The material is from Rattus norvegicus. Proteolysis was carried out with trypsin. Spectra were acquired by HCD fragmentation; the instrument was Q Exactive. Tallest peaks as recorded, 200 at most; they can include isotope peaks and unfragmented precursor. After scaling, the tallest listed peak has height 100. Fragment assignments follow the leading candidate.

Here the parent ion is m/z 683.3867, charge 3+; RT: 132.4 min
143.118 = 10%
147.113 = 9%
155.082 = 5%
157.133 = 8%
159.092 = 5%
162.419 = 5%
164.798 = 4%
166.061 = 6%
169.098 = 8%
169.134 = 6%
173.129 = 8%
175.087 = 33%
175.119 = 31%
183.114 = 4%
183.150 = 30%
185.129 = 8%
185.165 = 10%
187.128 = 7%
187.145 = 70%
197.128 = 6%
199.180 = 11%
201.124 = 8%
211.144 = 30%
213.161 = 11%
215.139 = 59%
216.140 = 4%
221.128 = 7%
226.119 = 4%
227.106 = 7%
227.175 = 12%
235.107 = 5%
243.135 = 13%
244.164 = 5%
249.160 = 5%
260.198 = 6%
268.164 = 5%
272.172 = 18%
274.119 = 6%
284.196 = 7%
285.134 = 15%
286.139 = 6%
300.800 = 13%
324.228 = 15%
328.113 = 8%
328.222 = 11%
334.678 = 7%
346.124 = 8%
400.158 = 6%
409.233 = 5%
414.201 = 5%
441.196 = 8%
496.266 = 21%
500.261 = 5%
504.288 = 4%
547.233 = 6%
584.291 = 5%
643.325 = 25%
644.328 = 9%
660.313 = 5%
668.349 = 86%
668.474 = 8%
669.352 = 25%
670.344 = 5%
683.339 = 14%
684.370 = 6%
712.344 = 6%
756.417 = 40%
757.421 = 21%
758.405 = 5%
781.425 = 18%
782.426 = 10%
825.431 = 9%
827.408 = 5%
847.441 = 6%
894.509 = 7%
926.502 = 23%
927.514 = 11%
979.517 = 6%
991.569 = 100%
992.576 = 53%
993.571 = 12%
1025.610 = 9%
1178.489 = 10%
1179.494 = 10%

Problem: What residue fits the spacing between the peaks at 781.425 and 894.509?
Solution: The residue mass of leucine or isoleucine (L/I) is 113.084, which matches the gap of 113.084.

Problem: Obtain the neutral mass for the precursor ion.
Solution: A neutral mass of 2047.138 Da follows from (m/z − 1.00728) × 3.

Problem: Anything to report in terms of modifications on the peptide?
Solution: The answer is no.

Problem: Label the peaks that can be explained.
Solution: 157.133 = int. LA-CO, 169.098 = int. PA, 173.129 = int. TV-CO, 175.119 = y1, 183.114 = int. TV-H2O, 183.150 = int. IP-CO, 185.129 = int. LA, 187.145 = a2, 197.128 = b2-H2O, 199.180 = int. LL-CO, 201.124 = int. TV, 211.144 = int. IP, 215.139 = b2, 216.140 = b2 iso1, 227.175 = int. LL, 324.228 = int. IPI, 328.113 = int. DET-H2O, 328.222 = b3, 334.678 = y6++, 346.124 = int. DET, 500.261 = y4, 668.349 = y6, 669.352 = y6 iso1, 781.425 = y7, 782.426 = y7 iso1, 894.509 = y8, 991.569 = y9, 992.576 = y9 iso1, 993.571 = y9 iso2

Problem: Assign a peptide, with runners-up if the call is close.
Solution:
1. TLLATVDETIPILPASTHR (prob. 0.99)

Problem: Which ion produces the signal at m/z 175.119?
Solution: The ion at m/z 175.119 is y1, corresponding to the last residue (R), charge 1+.

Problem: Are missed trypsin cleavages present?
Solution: There are none.

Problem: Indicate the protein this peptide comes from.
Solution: Focal adhesion kinase 1 (Ptk2, O35346), residues 966 to 984.